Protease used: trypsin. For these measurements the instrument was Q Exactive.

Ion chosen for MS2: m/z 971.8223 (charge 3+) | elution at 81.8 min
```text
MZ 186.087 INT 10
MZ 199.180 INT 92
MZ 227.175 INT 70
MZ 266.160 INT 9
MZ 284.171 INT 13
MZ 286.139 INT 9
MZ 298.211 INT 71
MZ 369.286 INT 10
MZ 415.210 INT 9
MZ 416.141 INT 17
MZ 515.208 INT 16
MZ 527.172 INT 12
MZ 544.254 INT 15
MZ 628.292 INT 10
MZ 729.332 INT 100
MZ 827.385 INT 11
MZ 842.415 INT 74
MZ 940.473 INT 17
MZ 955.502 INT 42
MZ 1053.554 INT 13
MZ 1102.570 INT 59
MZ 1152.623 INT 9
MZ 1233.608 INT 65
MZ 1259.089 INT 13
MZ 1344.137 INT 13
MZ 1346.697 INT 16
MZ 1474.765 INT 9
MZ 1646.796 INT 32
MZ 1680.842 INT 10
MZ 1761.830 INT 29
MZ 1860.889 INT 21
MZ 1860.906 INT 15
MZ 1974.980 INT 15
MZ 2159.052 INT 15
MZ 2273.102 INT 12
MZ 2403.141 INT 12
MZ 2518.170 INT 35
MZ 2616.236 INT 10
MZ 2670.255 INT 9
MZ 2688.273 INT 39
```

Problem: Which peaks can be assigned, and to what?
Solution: 284.171 [y2], 415.210 [y3], 544.254 [y4], 729.332 [y6], 842.415 [y7], 955.502 [y8], 1102.570 [y9], 1233.608 [y10], 1346.697 [y11], 1646.796 [y14], 1761.830 [y15], 1860.906 [y16], 2159.052 [y19], 2273.102 [y20], 1259.089 [y22++], 2616.236 [y23], 1344.137 [y24++], 227.175 [b2], 298.211 [b3], 940.473 [b9], 1053.554 [b10], 1152.623 [b11], 1680.842 [b16], 266.160 [y2-H2O], 2670.255 [y24-NH3], 199.180 [a2], 186.087 [int(GQ)], 286.139 [int(AVD)], 416.141 [int(DENG)]

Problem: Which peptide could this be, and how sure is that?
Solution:
- IIAVDENGQIVDGDQIMFIIGQEMHK, probability 99%

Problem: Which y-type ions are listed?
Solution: y2, y3, y4, y6, y7, y8, y9, y10, y11, y14, y15, y16, y19, y20, y22, y23 and y24.

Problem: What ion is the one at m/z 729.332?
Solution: Identity of m/z 729.332: y6 - the last 6 residues (GQEMHK), charge 1+.